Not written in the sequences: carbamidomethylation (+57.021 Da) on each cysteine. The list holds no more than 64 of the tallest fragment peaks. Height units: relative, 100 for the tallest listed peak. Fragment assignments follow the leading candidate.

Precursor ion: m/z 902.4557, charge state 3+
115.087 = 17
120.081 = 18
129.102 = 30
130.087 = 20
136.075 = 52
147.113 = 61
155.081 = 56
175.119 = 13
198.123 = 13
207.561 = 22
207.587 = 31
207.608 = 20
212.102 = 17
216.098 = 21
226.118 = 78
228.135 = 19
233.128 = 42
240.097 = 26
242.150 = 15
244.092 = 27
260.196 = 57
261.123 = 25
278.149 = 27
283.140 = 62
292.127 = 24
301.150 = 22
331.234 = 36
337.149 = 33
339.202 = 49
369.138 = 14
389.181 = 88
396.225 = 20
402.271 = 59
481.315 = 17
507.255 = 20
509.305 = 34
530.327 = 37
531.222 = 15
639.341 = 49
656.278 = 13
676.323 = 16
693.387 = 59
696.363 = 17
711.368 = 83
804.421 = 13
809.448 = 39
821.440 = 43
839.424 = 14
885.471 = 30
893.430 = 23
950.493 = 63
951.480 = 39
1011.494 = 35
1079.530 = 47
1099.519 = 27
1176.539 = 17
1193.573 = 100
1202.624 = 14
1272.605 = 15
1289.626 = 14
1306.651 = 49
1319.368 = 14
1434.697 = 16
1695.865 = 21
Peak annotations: 147.11 is y1+; 260.20 is y2+; 331.23 is y3+; 402.27 is y4+; 530.33 is y5+; 693.39 is y6+; 821.44 is y7+; 950.49 is y8+; 1079.53 is y9+; 1193.57 is y10+; 1306.65 is y11+; 1434.70 is y12+; 301.15 is b3+; 639.34 is b6+; 696.36 is b7+; 809.45 is b8+; 1011.49 is b10+; 129.10 is y1-H2O+; 130.09 is y1-NH3+; 804.42 is y7-NH3+; 1176.54 is y10-NH3+; 1289.63 is y11-NH3+; 839.42 is y14-NH3++; 155.08 is b2-H2O+; 283.14 is b3-H2O+; 198.12 is QP-CO internal; 216.10 is NE-CO internal; 226.12 is QP internal; 228.14 is LN internal; 233.13 is PY-CO internal; 242.15 is QL internal; 244.09 is NE internal; 261.12 is PY internal; 292.13 is YQ internal; 339.20 is PQL internal; 389.18 is PYQ internal; 396.23 is PQLG internal; 509.31 is PQLGI internal; 136.08 is Imm-Y
Interpretation: ATQPQLGISDPYQLNEEQYQAALK
P(correct): 0.99
Modifications: none
Precursor mass error: +4.0 ppm
Share of listed intensity explained: 72%
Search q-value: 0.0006
Precursor neutral mass: 2704.345 Da

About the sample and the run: Protease for the digest: trypsin. Mass spectrometer Q Exactive, fragmentation HCD.